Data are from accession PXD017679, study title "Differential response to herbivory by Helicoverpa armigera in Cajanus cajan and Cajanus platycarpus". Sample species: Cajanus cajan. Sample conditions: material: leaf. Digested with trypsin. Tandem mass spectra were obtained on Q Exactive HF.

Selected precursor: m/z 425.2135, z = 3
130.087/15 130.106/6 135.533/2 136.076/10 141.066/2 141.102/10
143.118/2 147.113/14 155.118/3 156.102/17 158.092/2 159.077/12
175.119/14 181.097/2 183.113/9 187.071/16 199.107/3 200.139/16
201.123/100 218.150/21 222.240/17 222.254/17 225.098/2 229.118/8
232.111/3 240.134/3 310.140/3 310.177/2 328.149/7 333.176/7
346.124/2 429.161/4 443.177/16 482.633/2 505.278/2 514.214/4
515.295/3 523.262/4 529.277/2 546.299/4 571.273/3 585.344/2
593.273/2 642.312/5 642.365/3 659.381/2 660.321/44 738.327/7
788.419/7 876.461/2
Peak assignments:
  147.113 y(1) +K
  218.150 y(2) +A
  333.176 y(3) +D
  660.321 y(6) +PTE
  788.419 y(7) +K
  523.262 y(10)++ +DAA
  229.118 b(2) +DI
  130.087 y(1)-NH3
  200.139 y(2)-H2O
  642.312 y(6)-H2O
  201.123 a(2)
  159.077 int. DA-CO
  181.097 int. PT-H2O
  187.071 int. DA
  199.107 int. PT
  310.140 int. PTE-H2O
  328.149 int. PTE
  346.124 int. TED
  443.177 int. PTED
  514.214 int. PTEDA
Best match: DIDAAKPTEDAK, probability 99%
Modified residues: none
Molecular formula: C53H88N14O22
Monoisotopic mass: 1272.6198 Da
Error: -0.9 ppm
Explained intensity: 65%
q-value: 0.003
Protein: Membrane steroid-binding protein 1 (KK1_007581, A0A151U6J7)
Location: 130-141
Neutral mass: 1272.619 Da